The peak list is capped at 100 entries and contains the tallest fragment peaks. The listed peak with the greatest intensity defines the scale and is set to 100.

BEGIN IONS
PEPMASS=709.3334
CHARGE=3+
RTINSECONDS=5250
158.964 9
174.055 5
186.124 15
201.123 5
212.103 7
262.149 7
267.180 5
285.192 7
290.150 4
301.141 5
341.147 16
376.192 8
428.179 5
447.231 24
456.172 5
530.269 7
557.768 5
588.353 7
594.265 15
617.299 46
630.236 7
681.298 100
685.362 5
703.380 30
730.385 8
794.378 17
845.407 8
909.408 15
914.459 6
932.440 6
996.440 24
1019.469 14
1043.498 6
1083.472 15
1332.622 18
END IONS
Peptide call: GKVW[Trp->Kynurenin]LDPNESSDISM[Oxidation]ANSR (0.90)
PTMs: oxidation to kynurenine on W4 and oxidation on M15
Chemical formula: C87H140N26O34S
Calculated mass: 2124.9746 Da
Error: +1.8 ppm
Share of listed intensity explained: 95%
Bond coverage: 14 of 18
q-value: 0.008
Neutral mass: 2124.978 Da
Stretches of unproven order: G1-K2, W4-L5, P7-N8, S18-R19
Ions assigned: 186.124 [b_2], 201.123 [IS internal], 212.103 [PN internal], 262.149 [y_2], 267.180 [b_3-H2O], 285.192 [b_3], 290.150 [VW[Trp->Kynurenin] internal], 341.147 [y_6^2], 376.192 [y_3], 428.179 [PNES internal], 447.231 [y_4], 456.172 [DPNE internal], 530.269 [y_5-CH4SO], 588.353 [b_5], 594.265 [y_5], 617.299 [y_6-CH4SO], 630.236 [PNESSD internal], 681.298 [y_6], 685.362 [b_6-H2O], 703.380 [b_6], 730.385 [y_7-CH4SO], 794.378 [y_7], 845.407 [y_8-CH4SO], 909.408 [y_8], 914.459 [b_8], 932.440 [y_9-CH4SO], 996.440 [y_9], 1019.469 [y_10-CH4SO], 1043.498 [b_9], 1083.472 [y_10], 1332.622 [b_12]

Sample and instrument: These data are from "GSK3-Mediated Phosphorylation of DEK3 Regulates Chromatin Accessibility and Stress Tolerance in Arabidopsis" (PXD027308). Sample: Arabidopsis thaliana. Sample details: material: seedling nuclei; time: 10 days old; genotype: DEK3 T313D-GFP (phospho-mimic); treatment: GFP immunoprecipitation; extract: anti-GFP pull-down of cross-linked nuclear extract. Proteolysis was carried out with trypsin. Mass spectrometer: Q Exactive. Fragmentation method: HCD.